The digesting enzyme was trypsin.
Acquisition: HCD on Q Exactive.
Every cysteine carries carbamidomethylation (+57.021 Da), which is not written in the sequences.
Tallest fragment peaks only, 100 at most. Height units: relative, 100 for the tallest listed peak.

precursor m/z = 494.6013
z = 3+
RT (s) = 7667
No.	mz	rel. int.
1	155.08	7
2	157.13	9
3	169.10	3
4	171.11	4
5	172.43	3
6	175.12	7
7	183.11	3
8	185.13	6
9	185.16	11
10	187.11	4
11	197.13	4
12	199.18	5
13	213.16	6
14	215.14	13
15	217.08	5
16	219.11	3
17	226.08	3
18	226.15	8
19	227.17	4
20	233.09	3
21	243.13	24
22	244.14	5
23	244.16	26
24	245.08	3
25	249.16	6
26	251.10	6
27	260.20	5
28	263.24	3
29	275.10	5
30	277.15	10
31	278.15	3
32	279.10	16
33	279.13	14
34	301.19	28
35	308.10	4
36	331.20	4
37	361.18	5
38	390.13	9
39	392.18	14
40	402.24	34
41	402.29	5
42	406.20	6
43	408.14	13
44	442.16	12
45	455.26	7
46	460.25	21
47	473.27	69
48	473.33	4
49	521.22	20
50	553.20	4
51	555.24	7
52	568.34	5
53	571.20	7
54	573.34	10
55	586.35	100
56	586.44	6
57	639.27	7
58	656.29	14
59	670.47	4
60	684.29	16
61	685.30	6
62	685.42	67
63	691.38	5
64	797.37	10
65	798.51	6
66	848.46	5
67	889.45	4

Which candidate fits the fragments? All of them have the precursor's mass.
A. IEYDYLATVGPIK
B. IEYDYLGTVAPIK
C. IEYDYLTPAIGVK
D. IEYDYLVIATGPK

D
The counts of b and y ions that match are 8 for A, 8 for B, 8 for C and 12 for D.

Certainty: confident, 99%
Peak identities: internal GP (155.08) | internal IA-28 (157.13) | internal IA (185.13) | internal LV-28 (185.16) | internal LV (213.16) | a2 (215.14) | y2-18 (226.15) | b2 (243.13) | y2 (244.16) | internal YL-28 (249.16) | internal YD-28 (251.10) | internal YL (277.15) | internal YD (279.10) | y3 (301.19) | internal EYD-18 (390.13) | internal DYL (392.18) | y4 (402.24) | b3 (406.20) | internal EYD (408.14) | internal YDY (442.16) | y5-18 (455.26) | y5 (473.27) | b4 (521.22) | internal YDYL (555.24) | y6-18 (568.34) | internal EYDY (571.20) | y6 (586.35) | a5 (656.29) | b5 (684.29) | y7 (685.42) | b6 (797.37) | y8 (798.51)